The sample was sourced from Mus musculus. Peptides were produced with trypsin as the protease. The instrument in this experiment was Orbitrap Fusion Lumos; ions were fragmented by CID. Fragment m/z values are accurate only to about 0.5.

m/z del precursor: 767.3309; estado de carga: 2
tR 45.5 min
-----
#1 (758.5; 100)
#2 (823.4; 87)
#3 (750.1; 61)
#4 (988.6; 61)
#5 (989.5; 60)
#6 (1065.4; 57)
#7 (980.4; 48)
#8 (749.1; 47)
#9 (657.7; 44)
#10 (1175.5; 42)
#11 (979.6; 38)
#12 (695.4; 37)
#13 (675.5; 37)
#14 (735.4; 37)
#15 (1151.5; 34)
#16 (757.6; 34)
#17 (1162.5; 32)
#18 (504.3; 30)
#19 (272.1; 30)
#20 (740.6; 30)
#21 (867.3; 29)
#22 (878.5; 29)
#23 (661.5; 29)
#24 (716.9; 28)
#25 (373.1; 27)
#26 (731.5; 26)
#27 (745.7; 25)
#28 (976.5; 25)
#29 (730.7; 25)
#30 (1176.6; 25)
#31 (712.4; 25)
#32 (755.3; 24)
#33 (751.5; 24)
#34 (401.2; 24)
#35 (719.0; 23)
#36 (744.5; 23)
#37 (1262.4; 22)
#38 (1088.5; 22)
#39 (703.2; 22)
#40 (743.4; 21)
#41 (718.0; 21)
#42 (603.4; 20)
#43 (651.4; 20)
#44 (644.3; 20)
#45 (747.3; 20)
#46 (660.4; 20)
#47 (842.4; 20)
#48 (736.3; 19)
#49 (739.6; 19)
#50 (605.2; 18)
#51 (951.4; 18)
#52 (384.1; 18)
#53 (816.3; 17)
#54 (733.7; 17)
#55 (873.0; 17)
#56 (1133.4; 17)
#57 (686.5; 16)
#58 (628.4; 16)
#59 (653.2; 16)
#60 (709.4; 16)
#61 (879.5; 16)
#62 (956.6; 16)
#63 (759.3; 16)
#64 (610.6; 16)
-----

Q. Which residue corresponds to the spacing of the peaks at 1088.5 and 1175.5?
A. Spacing 87.0 -> serine (S), residue mass 87.0.

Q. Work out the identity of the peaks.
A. 272.1 (y2); 401.2 (y3); 709.4 (y5-H2O); 758.5 (precursor-H2O^2+); 842.4 (y6); 1088.5 (y8); 1133.4 (b10); 1175.5 (y9); 1176.6 (y9 isotope); 1262.4 (b11)

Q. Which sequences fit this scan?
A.
1. DGSVSVM[Oxidation]DYYEPR: 0.99